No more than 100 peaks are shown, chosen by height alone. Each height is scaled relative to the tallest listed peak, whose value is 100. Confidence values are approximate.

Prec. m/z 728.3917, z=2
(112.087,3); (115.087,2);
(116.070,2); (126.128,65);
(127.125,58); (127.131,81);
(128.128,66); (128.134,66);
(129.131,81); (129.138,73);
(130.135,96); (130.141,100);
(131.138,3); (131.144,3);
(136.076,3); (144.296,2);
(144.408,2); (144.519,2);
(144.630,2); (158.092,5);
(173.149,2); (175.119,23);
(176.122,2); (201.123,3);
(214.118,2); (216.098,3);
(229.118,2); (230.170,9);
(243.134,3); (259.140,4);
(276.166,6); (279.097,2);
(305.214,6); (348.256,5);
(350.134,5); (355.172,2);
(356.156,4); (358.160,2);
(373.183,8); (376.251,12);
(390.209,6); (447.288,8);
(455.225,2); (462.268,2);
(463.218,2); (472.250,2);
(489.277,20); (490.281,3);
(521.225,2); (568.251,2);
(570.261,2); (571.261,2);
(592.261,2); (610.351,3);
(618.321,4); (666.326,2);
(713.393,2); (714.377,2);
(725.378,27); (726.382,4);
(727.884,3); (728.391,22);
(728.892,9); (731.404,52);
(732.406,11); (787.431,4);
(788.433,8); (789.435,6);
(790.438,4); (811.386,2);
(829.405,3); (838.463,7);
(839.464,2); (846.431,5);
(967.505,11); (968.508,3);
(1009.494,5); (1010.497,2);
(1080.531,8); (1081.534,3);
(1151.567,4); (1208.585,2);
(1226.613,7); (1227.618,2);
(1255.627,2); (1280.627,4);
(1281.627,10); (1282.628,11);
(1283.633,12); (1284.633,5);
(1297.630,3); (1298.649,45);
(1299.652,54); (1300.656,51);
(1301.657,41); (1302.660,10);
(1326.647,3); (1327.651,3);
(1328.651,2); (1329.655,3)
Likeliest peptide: [+304.2071]-AAYDIEVNTR
Confidence in the match: 99%
Elemental formula: C57[13C]7H103N15[15N]2O21
Calculated mass: 1454.7690 Da
Error: -0.1 ppm
Share of listed intensity explained: 75%
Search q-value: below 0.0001
From protein: Flotillin-1 (FLOT1, O75955)
Species: Homo sapiens
Stretches of unproven order: none
Identified fragments:
- 112.087: R-17 immonium
- 126.128: reporter ion
- 127.125: reporter ion
- 127.131: reporter ion
- 128.128: reporter ion
- 128.134: reporter ion
- 129.131: reporter ion
- 129.138: reporter ion
- 130.135: reporter ion
- 130.141: reporter ion
- 131.138: reporter ion
- 131.144: reporter ion
- 136.076: Y immonium
- 158.092: y1-17
- 175.119: y1
- 176.122: y1+i
- 201.123: internal-DI-28
- 214.118: internal-VN
- 216.098: internal-NT
- 229.118: internal-DI
- 243.134: internal-IE
- 259.140: y2-17
- 276.166: y2
- 279.097: internal-YD
- 305.214: tag ion
- 348.256: a1
- 350.134: internal-AYD
- 358.160: internal-DIE
- 373.183: y3-17
- 376.251: b1
- 390.209: y3
- 447.288: b2
- 463.218: internal-AYDI
- 472.250: y4-17
- 489.277: y4
- 490.281: y4+i
- 521.225: internal-YDIE
- 610.351: b3
- 618.321: y5
- 713.393: y6-18
- 714.377: y6-17
- 725.378: b4
- 726.382: b4+i
- 728.391: precursor(2+)
- 728.892: precursor(2+)+i
- 731.404: y6
- 732.406: y6+i
- 829.405: y7-17
- 838.463: b5
- 839.464: b5+i
- 846.431: y7
- 967.505: b6
- 968.508: b6+i
- 1009.494: y8
- 1010.497: y8+i
- 1080.531: y9
- 1081.534: y9+i

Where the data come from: The sample analysed here came from Homo sapiens. Proteolysis was carried out with trypsin. Fragmentation was carried out by HCD, with Orbitrap Exploris 480 as the instrument.